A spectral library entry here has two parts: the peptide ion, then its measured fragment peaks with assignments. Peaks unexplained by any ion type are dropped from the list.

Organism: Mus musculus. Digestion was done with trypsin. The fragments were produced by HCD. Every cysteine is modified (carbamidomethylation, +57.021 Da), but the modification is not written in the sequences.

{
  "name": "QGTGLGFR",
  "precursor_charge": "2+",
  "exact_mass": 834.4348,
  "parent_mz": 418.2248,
  "mz_array": [101.071, 120.081, 141.066, 158.092, 159.076, 168.077, 169.061, 175.119, 186.087, 270.108, 322.187, 327.130, 362.182, 379.209, 409.219, 492.293, 496.252, 549.314, 650.362, 707.383],
  "intensity_array": [8, 22, 6, 14, 7, 27, 10, 36, 7, 11, 10, 19, 8, 100, 68, 29, 6, 44, 27, 19],
  "annotation": ["a1", "Imm-F", "int. GT-H2O", "a2", "int. GT", "b2-H2O", "b2-NH3", "y1", "b2", "b3-NH3", "y2", "b4-NH3", "y3-NH3", "y3", "precursor-H2O++", "y4", "b6-H2O", "y5", "y6", "y7"]
}
How sure: very strong

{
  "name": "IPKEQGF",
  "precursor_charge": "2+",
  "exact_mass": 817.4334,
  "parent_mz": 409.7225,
  "mz_array": [101.071, 102.055, 120.081, 166.086, 183.149, 211.144, 223.107, 226.155, 258.108, 333.155, 337.186, 344.668, 351.165, 353.181, 355.197, 480.209, 483.255, 540.278, 608.303, 688.330, 705.356],
  "intensity_array": [5, 6, 44, 35, 11, 6, 18, 24, 8, 6, 5, 13, 6, 68, 16, 5, 13, 8, 28, 8, 100],
  "annotation": ["Imm-Q", "Imm-E", "Imm-F", "y1", "a2", "b2", "y2", "int. PK", "int. EQ", "y3-H2O", "int. PKE-H2O", "y6-NH3++", "y3", "y6++", "int. PKE", "y4", "int. PKEQ", "int. PKEQG", "y5", "y6-NH3", "y6"]
}
How sure: very strong

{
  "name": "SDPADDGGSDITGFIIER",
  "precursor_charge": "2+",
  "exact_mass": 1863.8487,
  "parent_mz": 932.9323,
  "mz_array": [120.081, 141.102, 169.097, 175.119, 215.139, 243.133, 284.124, 288.082, 304.161, 399.150, 417.244, 530.328, 715.252, 734.418, 822.895, 831.900, 835.466, 948.549, 1063.578, 1150.608, 1207.630, 1264.651, 1379.683, 1494.703],
  "intensity_array": [30, 34, 42, 52, 47, 73, 100, 51, 28, 79, 35, 29, 26, 41, 23, 80, 69, 40, 31, 30, 24, 61, 39, 36],
  "annotation": ["Imm-F", "int. PA-CO", "int. PA", "y1", "int. IT", "int. IE", "int. DPA", "int. DDG", "y2", "int. DPAD", "y3", "y4", "b8", "y6", "y16-H2O++", "y16++", "y7", "y8", "y9", "y10", "y11", "y12", "y13", "y14"]
}
How sure: very strong

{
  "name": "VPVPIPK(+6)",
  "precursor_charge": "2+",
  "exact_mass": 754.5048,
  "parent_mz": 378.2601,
  "mz_array": [135.123, 136.107, 153.133, 169.134, 183.149, 197.129, 211.144, 230.665, 232.175, 250.186, 294.181, 328.725, 407.266, 460.323, 559.391, 656.444],
  "intensity_array": [21, 7, 17, 69, 9, 48, 8, 4, 12, 100, 8, 20, 9, 59, 11, 14],
  "annotation": ["y1-H2O", "y1-NH3", "y1", "a2", "int. PI-CO", "b2", "int. PI", "y4++", "y2-H2O", "y2", "int. PVP", "y6++", "int. PVPI", "y4", "y5", "y6"]
}
How sure: very strong

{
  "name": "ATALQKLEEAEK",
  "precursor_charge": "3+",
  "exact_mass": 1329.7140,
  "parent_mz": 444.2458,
  "mz_array": [101.071, 102.056, 129.102, 130.086, 145.097, 147.113, 155.082, 157.134, 173.092, 185.129, 226.119, 242.150, 258.145, 276.156, 347.192, 476.235, 478.756, 479.251, 544.303, 571.310, 579.822, 605.278, 630.346, 718.361, 846.457, 957.492, 974.514],
  "intensity_array": [34, 17, 74, 39, 100, 47, 51, 54, 67, 22, 27, 20, 16, 12, 22, 22, 40, 49, 32, 12, 43, 28, 14, 52, 52, 14, 13],
  "annotation": ["Imm-Q", "Imm-E", "y1-H2O", "y1-NH3", "a2", "y1", "b2-H2O", "int. AL-CO", "b2", "int. AL", "b3-H2O", "int. LQ", "y2-H2O", "y2", "y3", "y4", "y8-H2O++", "y8-NH3++", "y9++", "y10-NH3++", "y10++", "y5", "y11++", "y6", "y7", "y8-NH3", "y8"]
}
How sure: very strong

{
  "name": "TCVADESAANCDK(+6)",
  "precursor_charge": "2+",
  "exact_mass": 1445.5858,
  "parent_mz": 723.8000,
  "mz_array": [135.122, 187.071, 232.111, 234.090, 260.106, 262.085, 268.159, 331.143, 361.153, 428.190, 432.191, 525.206, 542.233, 613.270, 684.306, 771.339, 882.371, 900.377, 1015.407, 1069.422, 1086.444, 1185.514],
  "intensity_array": [4, 4, 11, 17, 6, 100, 6, 4, 25, 21, 5, 6, 25, 20, 14, 23, 5, 16, 25, 4, 47, 23],
  "annotation": ["y1-H2O", "int. AD", "int. CV-CO", "a2", "int. CV", "b2", "y2", "int. CVA", "b3", "y3", "b4", "y4-NH3", "y4", "y5", "y6", "y7", "y8-H2O", "y8", "y9", "y10-NH3", "y10", "y11"]
}
How sure: very strong